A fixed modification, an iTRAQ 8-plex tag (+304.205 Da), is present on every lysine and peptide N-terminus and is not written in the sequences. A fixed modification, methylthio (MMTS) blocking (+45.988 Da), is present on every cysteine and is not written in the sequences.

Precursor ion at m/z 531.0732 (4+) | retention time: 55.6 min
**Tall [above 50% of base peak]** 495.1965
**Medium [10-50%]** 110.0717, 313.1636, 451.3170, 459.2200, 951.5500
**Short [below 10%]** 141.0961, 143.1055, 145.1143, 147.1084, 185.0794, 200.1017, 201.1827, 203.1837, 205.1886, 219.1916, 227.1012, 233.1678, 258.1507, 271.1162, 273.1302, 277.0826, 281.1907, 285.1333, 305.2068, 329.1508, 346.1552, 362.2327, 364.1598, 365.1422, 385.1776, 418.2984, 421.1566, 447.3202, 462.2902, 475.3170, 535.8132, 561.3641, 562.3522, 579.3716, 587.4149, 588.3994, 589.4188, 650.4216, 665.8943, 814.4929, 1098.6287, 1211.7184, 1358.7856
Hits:
1. GLLPEHFLFLAQK (very strong, 99%)
PTMs: only the fixed ones
Molecular formula: C88[13C]14H161N23[15N]2O23
Mass error: +1.4 ppm
Share of listed intensity explained: 34%
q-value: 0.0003
Protein match: Signal transducer and activator of transcription 6 (STAT6, P42226)
Location: 468-480
Neutral mass: 2120.264 Da
Interpreted peaks: 110.07: imm H | 362.23: b1 | 364.16: int. PEH | 447.32: a2 | 451.32: y1 | 475.32: b2 | 561.36: y2-H2O | 562.35: y2-NH3 | 579.37: y2 | 588.40: b3 | 650.42: y3 | 814.49: b5 | 951.55: b6 | 1098.63: b7 | 1211.72: b8 | 1358.79: b9

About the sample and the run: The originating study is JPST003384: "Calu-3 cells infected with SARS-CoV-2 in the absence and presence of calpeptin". Source species: Homo sapiens. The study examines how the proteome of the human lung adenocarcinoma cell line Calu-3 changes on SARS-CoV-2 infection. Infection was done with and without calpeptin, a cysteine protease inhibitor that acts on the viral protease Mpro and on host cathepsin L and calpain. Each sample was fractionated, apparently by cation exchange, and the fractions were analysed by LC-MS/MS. Experimental condition: strain: Calu-3; material: cells. Peptides were produced with trypsin as the protease. Instrument | TripleTOF 5600.